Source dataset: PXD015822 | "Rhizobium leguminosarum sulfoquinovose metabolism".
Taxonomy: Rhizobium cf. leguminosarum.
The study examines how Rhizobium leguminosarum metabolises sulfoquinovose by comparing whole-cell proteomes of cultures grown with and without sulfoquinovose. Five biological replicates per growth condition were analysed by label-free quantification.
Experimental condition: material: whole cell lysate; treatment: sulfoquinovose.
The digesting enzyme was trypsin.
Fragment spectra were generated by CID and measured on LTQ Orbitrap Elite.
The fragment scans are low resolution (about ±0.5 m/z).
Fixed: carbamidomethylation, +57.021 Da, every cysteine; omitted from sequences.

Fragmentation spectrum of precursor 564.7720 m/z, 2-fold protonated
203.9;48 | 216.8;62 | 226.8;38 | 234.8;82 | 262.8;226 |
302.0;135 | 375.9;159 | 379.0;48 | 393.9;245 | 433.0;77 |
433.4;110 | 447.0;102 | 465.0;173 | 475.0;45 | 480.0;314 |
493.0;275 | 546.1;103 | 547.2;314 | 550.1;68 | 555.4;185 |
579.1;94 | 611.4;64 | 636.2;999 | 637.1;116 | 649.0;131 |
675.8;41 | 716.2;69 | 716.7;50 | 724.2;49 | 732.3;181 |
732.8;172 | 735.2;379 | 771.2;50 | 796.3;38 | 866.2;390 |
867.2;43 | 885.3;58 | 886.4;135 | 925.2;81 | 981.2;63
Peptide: FDMVGVFEGK (prob. 99%)
Modifications: none | Elemental formula: C52H77N11O15S | Monoisotopic mass: 1127.5321 Da | Share of listed intensity explained: 71% | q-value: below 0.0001 | Neutral mass: 1127.529 Da | Order taken from the database: G9-K10
Identified fragments: y2 203.9; a2 234.8; b2 262.8; b3-H2O 375.9; b3 393.9; y8²⁺ 433.4; a4 465.0; b4-H2O 475.0; y4 480.0; b4 493.0; b5 550.1; precursor-H2O²⁺ 555.4; y5 579.1; y6 636.2; y6 13C 637.1; b6 649.0; y7 735.2; b7 796.3; y8 866.2; y8 13C 867.2; b8 925.2; y9 981.2